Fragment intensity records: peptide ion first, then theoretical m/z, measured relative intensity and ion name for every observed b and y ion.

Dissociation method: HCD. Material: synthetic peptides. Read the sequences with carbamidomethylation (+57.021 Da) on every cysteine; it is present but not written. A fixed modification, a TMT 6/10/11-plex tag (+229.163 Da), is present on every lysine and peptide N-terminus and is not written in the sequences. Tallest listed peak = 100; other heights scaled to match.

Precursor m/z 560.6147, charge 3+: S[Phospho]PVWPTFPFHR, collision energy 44
175.119 68 <y1>
278.653 21 <y4²⁺>
312.178 19 <y2>
397.169 100 <b1>
459.246 22 <y3>
556.299 96 <y4>
593.290 71 <b3>
703.367 33 <y5>
779.369 9 <b4>
804.415 27 <y6>
901.468 33 <y7>

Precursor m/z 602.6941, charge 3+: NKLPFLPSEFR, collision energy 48
175.119 74 <y1>
322.187 100 <y2>
344.213 53 <b1>
351.239 98 <b2²⁺>
407.781 100 <b3²⁺>
451.230 4 <y3>
456.308 16 <b4²⁺>
529.842 70 <b5²⁺>
538.262 11 <y4>
586.384 15 <b6²⁺>
635.315 46 <y5>
701.471 17 <b2>
748.399 11 <y6>
814.555 7 <b3>
895.467 8 <y7>
992.520 29 <y8>
1058.676 3 <b5>
1105.604 4 <y9>

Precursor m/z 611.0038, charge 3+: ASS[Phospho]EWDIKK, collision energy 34
301.207 16 <b1>
367.270 8 <y2²⁺>
376.276 18 <y1>
388.239 7 <b2>
423.812 100 <y3²⁺>
481.326 12 <y4²⁺>
574.366 19 <y5²⁺>
638.887 16 <y6²⁺>
684.280 1 <b4>
728.368 2 <b8²⁺>
733.534 3 <y2>
846.618 2 <y3>
985.387 5 <b6>

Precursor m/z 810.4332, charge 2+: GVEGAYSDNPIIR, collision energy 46
175.119 100 <y1>
287.192 88 <b1>
288.203 23 <y2>
386.260 37 <b2>
401.287 3 <y3>
498.340 31 <y4>
515.303 41 <b3>
572.324 60 <b4>
612.383 61 <y5>
643.361 91 <b5>
727.410 3 <y6>
806.425 24 <b6>
814.442 2 <y7>
893.457 9 <b7>
1008.484 39 <b8>
1122.526 17 <b9>